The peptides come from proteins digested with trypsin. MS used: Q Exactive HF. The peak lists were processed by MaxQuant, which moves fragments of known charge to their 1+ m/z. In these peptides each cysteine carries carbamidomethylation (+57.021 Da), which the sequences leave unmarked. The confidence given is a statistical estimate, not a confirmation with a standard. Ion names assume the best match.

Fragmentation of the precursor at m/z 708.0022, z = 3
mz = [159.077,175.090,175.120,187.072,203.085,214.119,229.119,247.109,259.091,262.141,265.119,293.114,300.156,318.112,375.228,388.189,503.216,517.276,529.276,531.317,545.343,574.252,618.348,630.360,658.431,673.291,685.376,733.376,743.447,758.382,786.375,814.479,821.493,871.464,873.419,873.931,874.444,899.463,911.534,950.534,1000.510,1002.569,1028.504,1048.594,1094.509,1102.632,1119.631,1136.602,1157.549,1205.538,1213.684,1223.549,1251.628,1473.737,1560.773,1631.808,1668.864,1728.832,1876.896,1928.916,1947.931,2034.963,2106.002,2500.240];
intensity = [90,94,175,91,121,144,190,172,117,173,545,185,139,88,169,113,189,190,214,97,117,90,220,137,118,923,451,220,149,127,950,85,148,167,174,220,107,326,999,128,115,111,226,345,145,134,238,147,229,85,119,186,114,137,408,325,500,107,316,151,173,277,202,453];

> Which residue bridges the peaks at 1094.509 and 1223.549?
The two peaks differ by 129.040; this matches glutamate (E), residue mass 129.043.

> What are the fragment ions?
b7	786.375
b6	673.291
b8	899.463
b10	1157.549
b9	1028.504
y7	733.376
y6	618.348
int IEEM	503.216
y11	1223.549
y2	262.141
y3	375.228
a8	871.464
y10	1094.509
a7	758.382
a9	1000.510
y5	531.317
y11-H2O	1205.538

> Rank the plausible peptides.
TREGNDLIEEMTDSGVIDK [0.99]

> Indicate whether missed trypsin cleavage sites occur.
Cleavage did not occur after R2; the total is 1.

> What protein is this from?
ATP synthase subunit beta (atpD, A0ABY3YZ45), residues 200 to 218.

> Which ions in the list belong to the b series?
b6, b7, b8, b9 and b10.